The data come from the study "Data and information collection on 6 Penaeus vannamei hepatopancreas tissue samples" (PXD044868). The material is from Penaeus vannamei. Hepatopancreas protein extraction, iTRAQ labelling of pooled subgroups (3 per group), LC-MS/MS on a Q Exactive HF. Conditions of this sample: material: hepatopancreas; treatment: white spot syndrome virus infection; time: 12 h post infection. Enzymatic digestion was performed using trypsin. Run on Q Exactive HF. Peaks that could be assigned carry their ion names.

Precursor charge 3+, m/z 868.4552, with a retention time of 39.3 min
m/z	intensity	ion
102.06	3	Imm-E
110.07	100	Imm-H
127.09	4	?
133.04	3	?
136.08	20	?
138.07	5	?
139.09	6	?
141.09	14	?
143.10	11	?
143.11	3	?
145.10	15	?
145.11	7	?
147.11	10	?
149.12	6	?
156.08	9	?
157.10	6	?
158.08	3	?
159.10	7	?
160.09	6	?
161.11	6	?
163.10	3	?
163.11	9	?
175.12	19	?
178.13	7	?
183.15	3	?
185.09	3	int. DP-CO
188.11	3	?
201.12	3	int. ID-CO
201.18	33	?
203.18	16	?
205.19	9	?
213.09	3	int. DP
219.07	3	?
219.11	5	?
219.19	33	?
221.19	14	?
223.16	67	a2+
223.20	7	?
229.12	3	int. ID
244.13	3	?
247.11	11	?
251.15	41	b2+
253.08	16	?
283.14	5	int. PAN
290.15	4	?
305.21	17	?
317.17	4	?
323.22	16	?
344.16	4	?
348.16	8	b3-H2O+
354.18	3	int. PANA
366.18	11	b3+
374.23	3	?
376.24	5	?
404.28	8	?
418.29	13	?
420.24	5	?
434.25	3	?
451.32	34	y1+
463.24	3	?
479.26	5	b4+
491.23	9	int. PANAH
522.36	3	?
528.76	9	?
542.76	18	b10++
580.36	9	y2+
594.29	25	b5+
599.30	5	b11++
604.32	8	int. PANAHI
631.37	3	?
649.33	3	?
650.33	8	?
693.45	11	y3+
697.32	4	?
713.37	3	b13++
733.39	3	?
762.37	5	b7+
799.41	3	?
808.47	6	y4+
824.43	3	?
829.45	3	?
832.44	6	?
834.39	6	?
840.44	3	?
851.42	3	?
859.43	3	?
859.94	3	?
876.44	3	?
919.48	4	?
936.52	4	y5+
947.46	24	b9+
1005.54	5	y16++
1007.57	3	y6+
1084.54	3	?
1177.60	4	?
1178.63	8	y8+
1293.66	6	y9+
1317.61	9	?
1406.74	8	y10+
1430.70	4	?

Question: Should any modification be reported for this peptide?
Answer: Yes. What should be reported: an iTRAQ 8-plex tag on K21.

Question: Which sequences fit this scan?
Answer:
1) HIDIDPANAHILDGNAQDLEK(+304.21) (0.99)

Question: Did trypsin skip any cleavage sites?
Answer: Zero.